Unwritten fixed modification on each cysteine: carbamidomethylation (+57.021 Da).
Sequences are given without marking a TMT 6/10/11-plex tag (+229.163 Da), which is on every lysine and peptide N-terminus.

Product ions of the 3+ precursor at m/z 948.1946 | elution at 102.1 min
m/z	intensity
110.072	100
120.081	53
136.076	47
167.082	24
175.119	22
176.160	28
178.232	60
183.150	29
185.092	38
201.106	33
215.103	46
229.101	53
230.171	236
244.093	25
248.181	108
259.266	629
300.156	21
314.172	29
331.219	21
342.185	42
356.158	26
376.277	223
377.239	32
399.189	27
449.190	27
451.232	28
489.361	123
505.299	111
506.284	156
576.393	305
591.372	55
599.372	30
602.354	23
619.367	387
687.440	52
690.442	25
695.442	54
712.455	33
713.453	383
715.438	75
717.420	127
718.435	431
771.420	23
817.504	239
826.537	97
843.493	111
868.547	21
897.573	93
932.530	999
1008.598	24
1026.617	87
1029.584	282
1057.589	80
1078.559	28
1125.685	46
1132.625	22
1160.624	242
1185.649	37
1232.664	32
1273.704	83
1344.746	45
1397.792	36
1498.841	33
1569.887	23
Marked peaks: 376.277 y1 +K, 489.361 y2 +L, 576.393 y3 +S, 713.453 y4 +H, 826.537 y5 +I, 897.573 y6 +A, 1026.617 y7 +E, 1125.685 y8 +V, 1397.792 y12, 1498.841 y13 +T, 1569.887 y14 +A, 506.284 b2 +EF, 619.367 b3 +I, 718.435 b4 +V, 817.504 b5 +V, 932.530 b6 +D, 1029.584 b7 +P, 1160.624 b8 +M, 1273.704 b9 +L, 1344.746 b10 +A, 695.442 y4-H2O, 1008.598 y7-H2O, 505.299 y7-NH3++, 331.219 a1, 591.372 a3, 690.442 a4, 1132.625 a8, 201.106 internal PM-CO, 215.103 internal VD, 229.101 internal PM, 300.156 internal AVE, 314.172 internal VVD, 342.185 internal PML, 451.232 internal EAIH, 110.072 imm H, 120.081 imm F, 230.171 whole tag
Likeliest peptide: EFIVVDPMLATGGSAVEAIHSLK
Confidence: very strong
Modifications: only the fixed ones | Calculated mass: 2841.5716 Da | Precursor mass error: -3.4 ppm | Share of listed intensity explained: 75% | Bond coverage: 18 of 22 | From protein: Uracil phosphoribosyltransferase (upp, P39149) | Residues: 126-148 | Protein's organism: Bacillus subtilis | Precursor neutral mass: 2841.562 Da | Order not shown by the fragments: E1-F2, G12-A15
Probably mixed in: AVAAGIVGVQVDGMDPLAVYAATAEAR, charge 3, m/z 948.85; its peaks: 175.119 y1, 599.372 b5, 712.455 b6, 868.547 b8, 1232.664 y12

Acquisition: The sample comes from Bacillus subtilis PY79. Cleavage enzyme: trypsin. Spectra from Orbitrap Fusion.